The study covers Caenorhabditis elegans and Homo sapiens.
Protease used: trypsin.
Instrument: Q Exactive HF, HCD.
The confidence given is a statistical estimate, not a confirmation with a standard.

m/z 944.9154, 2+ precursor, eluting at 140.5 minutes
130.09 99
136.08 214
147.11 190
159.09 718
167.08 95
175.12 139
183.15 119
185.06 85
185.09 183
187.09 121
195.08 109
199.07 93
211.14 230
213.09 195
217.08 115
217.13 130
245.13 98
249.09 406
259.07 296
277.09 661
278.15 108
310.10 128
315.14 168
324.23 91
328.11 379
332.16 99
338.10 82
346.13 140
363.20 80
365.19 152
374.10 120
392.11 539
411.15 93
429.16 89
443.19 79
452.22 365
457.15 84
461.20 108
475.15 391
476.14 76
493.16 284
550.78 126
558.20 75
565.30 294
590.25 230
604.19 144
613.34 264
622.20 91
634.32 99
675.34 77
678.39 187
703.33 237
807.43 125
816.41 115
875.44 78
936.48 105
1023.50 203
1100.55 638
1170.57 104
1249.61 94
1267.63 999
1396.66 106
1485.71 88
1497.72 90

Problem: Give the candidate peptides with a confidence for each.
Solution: M(ox)EDTEPFSEELLSSMK (prob. 99%)

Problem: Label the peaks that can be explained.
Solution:
- 130.09: y1-NH3
- 147.11: y1
- 199.07: int DT-H2O
- 213.09: b2-CH4SO
- 217.08: int DT
- 217.13: int PF-CO
- 245.13: int PF
- 249.09: a2
- 259.07: b2-H2O
- 277.09: b2
- 278.15: y2
- 328.11: b3-CH4SO
- 332.16: int PFS
- 346.13: int EDT
- 365.19: y3
- 374.10: b3-H2O
- 392.11: b3
- 429.16: b4-CH4SO
- 452.22: y4
- 461.20: int EPFS
- 475.15: b4-H2O
- 493.16: b4
- 558.20: b5-CH4SO
- 565.30: y5
- 590.25: int PFSEE
- 604.19: b5-H2O
- 622.20: b5
- 634.32: y11²⁺
- 678.39: y6
- 703.33: int PFSEEL
- 807.43: y7
- 936.48: y8
- 1023.50: y9
- 1170.57: y10
- 1249.61: y11-H2O
- 1267.63: y11
- 1396.66: y12
- 1497.72: y13

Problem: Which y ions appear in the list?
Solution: y1, y2, y3, y4, y5, y6, y7, y8, y9, y10, y11, y12 and y13.

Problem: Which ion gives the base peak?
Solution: m/z 1267.63 corresponds to y11, i.e. the last 11 residues (PFSEELLSSMK), charge 1+.

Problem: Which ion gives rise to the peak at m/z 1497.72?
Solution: Ion y13 is the peak at m/z 1497.72: the last 13 residues (TEPFSEELLSSMK), charge 1+.

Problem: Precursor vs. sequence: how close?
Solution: The theoretical value, m/z 944.9132, yields a relative error of +2.4 ppm.